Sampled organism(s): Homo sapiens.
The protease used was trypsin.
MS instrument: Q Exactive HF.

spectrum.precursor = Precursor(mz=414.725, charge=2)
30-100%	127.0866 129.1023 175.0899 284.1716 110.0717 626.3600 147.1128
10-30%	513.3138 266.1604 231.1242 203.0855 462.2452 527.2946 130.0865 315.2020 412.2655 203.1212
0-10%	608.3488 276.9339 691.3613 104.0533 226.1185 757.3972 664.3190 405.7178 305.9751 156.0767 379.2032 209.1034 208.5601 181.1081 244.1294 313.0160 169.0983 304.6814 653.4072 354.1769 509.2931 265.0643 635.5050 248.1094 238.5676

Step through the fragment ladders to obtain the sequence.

Converting the precursor at m/z 414.725 (2+) to neutral mass gives 827.435 Da.

y ladder, read from the C-terminal end, beginning with water plus a proton (19.018):
y1 147.1128: +128.0950 = K
y2 284.1716: +137.0588 = H
y3 412.2655: +128.0939 = K
y4 527.2946: +115.0291 = D
y5 626.3600: +99.0654 = V
y6 757.3972: +131.0372 = M
Interval from the last y ion to the full peptide (MH+): 71.05 = A

The match is AMVDKHK (calculated mass 827.432 Da).

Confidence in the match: 99%
Fragment ions: Imm-M = 104.0533; Imm-H = 110.0717; y1-H2O = 129.1023; y1-NH3 = 130.0865; y1 = 147.1128; a2 = 175.0899; b2 = 203.0855; internal DK = 244.1294; y2-H2O = 266.1604; y2 = 284.1716; y5-H2O 2+ = 304.6814; y6 2+ = 379.2032; p-H2O 2+ = 405.7178; y3 = 412.2655; y4 = 527.2946; y5-H2O = 608.3488; y5 = 626.3600; b6-H2O = 664.3190; y6 = 757.3972